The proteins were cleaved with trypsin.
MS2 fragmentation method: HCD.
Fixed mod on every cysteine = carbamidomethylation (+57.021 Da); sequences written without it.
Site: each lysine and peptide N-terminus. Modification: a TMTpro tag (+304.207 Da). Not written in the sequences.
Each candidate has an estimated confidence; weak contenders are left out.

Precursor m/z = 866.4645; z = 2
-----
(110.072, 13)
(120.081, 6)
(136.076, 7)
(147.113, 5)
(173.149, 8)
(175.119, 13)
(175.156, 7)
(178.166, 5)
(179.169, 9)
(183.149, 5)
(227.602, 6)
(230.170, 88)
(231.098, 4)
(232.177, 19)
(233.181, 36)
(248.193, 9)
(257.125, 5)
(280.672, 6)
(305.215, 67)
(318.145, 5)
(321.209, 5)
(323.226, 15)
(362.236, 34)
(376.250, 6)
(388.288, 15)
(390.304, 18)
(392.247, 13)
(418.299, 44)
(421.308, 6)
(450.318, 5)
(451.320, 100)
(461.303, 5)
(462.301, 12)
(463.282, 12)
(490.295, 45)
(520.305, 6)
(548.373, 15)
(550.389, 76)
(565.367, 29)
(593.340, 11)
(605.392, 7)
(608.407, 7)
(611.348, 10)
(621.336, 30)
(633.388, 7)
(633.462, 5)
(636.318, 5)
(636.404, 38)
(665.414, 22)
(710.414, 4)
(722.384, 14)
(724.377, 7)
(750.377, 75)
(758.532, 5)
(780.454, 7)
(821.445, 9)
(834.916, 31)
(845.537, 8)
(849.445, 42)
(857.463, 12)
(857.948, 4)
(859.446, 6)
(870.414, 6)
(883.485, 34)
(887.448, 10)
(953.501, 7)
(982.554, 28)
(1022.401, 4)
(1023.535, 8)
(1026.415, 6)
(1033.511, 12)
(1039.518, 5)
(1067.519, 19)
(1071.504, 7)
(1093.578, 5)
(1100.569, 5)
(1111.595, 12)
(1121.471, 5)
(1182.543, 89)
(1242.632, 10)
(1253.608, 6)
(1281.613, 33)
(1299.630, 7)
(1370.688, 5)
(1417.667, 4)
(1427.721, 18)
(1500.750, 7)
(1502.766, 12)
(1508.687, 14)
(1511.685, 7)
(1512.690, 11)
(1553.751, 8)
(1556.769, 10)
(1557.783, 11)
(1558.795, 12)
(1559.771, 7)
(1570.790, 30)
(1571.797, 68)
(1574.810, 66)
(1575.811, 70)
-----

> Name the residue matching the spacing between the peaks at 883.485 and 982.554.
A residue mass of 99.068, that of valine (V), matches the observed gap of 99.069.

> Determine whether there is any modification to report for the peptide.
Yes, as follows: dioxidation on W6.

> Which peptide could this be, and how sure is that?
GQMEVW[Dioxidation]DVK
Est. probability: 90%

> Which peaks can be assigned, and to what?
mz,ion
305.22,cleaved tag
362.24,b1
451.32,y1
462.30,a2
490.30,b2
550.39,y2
593.34,a3
621.34,b3
665.41,y3
722.38,a4
750.38,b4
849.45,b5
857.46,prec-H2O(2+)
857.95,prec-NH3(2+)
883.49,y4
982.55,y5
1039.52,a6
1067.52,b6
1093.58,y6-H2O
1111.60,y6
1182.54,b7
1242.63,y7
1281.61,b8
1370.69,y8

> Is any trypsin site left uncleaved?
None were missed.